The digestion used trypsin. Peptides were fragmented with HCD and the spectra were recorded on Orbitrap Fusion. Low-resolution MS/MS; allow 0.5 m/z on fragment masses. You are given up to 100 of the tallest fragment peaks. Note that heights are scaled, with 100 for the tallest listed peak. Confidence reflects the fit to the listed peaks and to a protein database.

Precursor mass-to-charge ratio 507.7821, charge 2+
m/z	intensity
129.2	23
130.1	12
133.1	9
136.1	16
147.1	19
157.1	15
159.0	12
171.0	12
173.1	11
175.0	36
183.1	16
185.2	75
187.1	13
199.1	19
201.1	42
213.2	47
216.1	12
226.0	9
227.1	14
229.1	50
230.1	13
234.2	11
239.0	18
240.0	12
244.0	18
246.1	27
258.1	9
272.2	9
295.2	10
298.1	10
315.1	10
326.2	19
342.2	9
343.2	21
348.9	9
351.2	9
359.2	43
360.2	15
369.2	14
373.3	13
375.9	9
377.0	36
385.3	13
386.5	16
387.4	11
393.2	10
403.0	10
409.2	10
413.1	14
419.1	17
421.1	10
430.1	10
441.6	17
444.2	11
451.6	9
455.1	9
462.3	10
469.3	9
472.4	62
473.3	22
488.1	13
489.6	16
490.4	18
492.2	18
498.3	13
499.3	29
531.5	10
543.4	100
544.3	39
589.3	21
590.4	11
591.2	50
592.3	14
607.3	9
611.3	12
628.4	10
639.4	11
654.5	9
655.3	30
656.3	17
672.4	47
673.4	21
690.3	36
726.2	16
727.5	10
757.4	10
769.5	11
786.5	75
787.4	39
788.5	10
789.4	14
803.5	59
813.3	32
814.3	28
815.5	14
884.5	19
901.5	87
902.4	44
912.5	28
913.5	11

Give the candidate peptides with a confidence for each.
* LDNEALLAR - near certain, 99%

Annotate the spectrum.
175.0 y1, 201.1 a2, 229.1 b2, 246.1 y2, 326.2 b3-NH3, 343.2 b3, 359.2 y3, 472.4 y4, 473.3 y4+i, 543.4 y5, 544.3 y5+i, 672.4 y6, 673.4 y6+i, 769.5 b7, 786.5 y7, 787.4 y7+i, 884.5 y8-NH3, 901.5 y8, 902.4 y8+i

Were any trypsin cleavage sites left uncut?
Zero missed sites.

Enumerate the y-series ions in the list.
y1, y2, y3, y4, y5, y6, y7 and y8.

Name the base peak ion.
That peak, m/z 543.4, is y5: the last 5 residues (ALLAR), charge 1+.